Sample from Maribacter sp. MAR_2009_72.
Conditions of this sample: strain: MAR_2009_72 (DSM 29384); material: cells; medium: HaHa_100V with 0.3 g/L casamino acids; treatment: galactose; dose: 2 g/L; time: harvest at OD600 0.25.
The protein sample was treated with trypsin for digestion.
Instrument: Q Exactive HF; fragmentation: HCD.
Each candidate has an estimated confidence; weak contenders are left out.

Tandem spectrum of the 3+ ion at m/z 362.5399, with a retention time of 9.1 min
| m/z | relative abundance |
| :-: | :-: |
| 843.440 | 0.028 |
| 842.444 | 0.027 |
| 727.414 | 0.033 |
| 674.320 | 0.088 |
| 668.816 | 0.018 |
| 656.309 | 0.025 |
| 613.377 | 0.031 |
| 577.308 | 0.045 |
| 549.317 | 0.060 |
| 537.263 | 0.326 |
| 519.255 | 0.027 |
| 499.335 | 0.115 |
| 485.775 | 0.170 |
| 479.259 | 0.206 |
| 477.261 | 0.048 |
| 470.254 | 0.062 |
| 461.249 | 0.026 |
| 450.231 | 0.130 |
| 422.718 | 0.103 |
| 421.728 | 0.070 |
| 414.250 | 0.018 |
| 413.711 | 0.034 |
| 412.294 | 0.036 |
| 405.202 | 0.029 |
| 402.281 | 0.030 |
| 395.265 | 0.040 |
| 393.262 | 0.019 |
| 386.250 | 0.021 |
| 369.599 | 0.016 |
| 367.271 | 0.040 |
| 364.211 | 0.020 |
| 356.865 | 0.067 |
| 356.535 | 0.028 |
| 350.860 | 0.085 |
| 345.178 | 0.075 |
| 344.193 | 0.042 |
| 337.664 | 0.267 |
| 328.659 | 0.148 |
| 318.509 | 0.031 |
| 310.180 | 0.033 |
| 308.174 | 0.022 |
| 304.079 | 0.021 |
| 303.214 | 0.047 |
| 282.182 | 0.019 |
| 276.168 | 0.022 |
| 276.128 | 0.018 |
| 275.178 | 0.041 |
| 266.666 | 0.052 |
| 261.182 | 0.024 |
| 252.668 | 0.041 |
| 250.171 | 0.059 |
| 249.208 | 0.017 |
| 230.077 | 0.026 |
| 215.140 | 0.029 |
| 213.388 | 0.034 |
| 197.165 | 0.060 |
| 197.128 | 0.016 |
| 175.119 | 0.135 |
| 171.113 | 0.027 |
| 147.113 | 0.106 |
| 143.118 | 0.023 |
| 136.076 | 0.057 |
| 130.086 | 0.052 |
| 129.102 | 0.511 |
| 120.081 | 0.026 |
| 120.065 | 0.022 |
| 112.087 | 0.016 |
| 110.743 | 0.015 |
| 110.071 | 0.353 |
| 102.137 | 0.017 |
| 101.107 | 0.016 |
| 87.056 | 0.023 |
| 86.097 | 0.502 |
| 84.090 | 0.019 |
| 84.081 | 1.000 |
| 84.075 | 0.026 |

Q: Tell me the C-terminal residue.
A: Residue: arginine (R).

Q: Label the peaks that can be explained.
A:
m/z 175.119: y(1)
m/z 276.168: y(2)
m/z 450.231: y(4)
m/z 537.263: y(5)
m/z 674.320: y(6)
m/z 337.664: y(6)(2+)
m/z 422.718: y(8)(2+)
m/z 479.259: y(9)(2+)
m/z 412.294: b(4)
m/z 275.178: b(5)(2+)
m/z 519.255: y(5)-18
m/z 656.309: y(6)-18
m/z 328.659: y(6)-18(2+)
m/z 413.711: y(8)-18(2+)
m/z 470.254: y(9)-18(2+)
m/z 282.182: b(3)-17
m/z 395.265: b(4)-17
m/z 266.666: b(5)-17(2+)
m/z 310.180: b(6)-17(2+)
m/z 101.107: a(1)
m/z 356.535: precursor-18(3+)
m/z 356.865: precursor-17(3+)
m/z 143.118: internal LG-28
m/z 171.113: internal LG
m/z 308.174: internal GIH
m/z 84.081: imm. K-17
m/z 86.097: imm. L/I
m/z 110.071: imm. H
m/z 112.087: imm. R-17

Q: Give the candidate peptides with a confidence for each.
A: KLGIHSSSTR (confidence 0.99)
Apparently also in the isolation window: IKDNNPVKR [z=3] - y(2) 303.214, y(3) 402.281, y(4) 499.335, y(5) 613.377, y(7) 842.444